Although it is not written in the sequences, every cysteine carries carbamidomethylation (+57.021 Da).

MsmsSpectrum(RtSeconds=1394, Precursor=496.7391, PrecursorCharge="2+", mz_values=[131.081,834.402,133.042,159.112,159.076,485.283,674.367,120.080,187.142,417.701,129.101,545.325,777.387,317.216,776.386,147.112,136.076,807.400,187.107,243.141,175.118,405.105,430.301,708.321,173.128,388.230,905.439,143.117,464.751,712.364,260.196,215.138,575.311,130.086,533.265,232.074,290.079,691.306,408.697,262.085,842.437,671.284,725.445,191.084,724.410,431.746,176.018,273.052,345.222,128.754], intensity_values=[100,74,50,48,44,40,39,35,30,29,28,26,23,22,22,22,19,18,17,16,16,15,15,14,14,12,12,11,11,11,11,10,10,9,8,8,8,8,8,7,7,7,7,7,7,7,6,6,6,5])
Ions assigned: y(1)-H2O at 129.101 | y(1)-NH3 at 130.086 | a(2) at 131.081 | immonium C(cam) at 133.042 | y(1) at 147.112 | b(2) at 159.076 | int. AC at 232.074 | y(2) at 260.196 | int. CE-CO at 262.085 | int. CE at 290.079 | y(3) at 317.216 | int. CED at 405.105 | y(7)-H2O++ at 408.697 | y(7)++ at 417.701 | y(4) at 430.301 | y(5) at 545.325 | y(6) at 674.367 | y(7) at 834.402 | y(8) at 905.439
Leading candidate: SACEDLGLK (99%)
Calculated monoisotopic mass: 991.4644 Da; Matched intensity: 53%; Bond coverage: 8 of 8; Protein's organism: Caenorhabditis elegans

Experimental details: Source organism: Caenorhabditis elegans. Embryo extracts incubated with GFP-Trap beads, washed, boiled in SDS buffer, SDS-PAGE and in-gel digestion; nanoLC (C18, 73-min gradient) on Orbitrap Exploris 480 with FAIMS Pro (CV -45/-65), DDA, label-free quantification. Sample details: material: embryos; treatment: heat stress (26 °C); extract: GFP-Trap immunoprecipitation. Enzyme: trypsin. Spectra were recorded on Orbitrap Exploris 480 using HCD fragmentation.